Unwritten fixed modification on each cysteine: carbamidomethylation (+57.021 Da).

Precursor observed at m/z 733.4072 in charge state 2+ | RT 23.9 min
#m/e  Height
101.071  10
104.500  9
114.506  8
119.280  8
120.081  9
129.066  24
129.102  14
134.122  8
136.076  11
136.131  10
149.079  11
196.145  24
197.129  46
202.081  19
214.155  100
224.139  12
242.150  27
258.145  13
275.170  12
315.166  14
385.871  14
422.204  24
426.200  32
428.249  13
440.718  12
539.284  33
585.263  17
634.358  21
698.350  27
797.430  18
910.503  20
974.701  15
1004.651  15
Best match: QISNLLVLYM(+15.99)QK
ID confidence: very strong
Alternative assignments: none
Modified residues: oxidation on M10; Monoisotopic mass: 1464.8010 Da; Share of listed intensity explained: 62%; Backbone bonds with an ion: 6 of 11; Observed mass: 1464.800 Da; Order taken from the database: Q1-I2, S3-L5, L6-V7, Q11-K12
Fragment ions: a1+ at 101.071, y1-H2O+ at 129.102, imm(Y) at 136.076, internal SN at 202.081, a2+ at 214.155, b2-H2O+ at 224.139, b2+ at 242.150, y2-NH3+ at 258.145, y2+ at 275.170, internal ISN at 315.166, y3+ at 422.204, b4-NH3+ at 426.200, internal ISNL at 428.249, b5-NH3+ at 539.284, y4+ at 585.263, y5+ at 698.350, y7+ at 910.503

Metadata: The sample was obtained from Xenopus laevis. The sample: material: egg extract replicating chromatin; fraction: band 06. Peptides were generated by digestion with trypsin. The instrument was Orbitrap Fusion Lumos.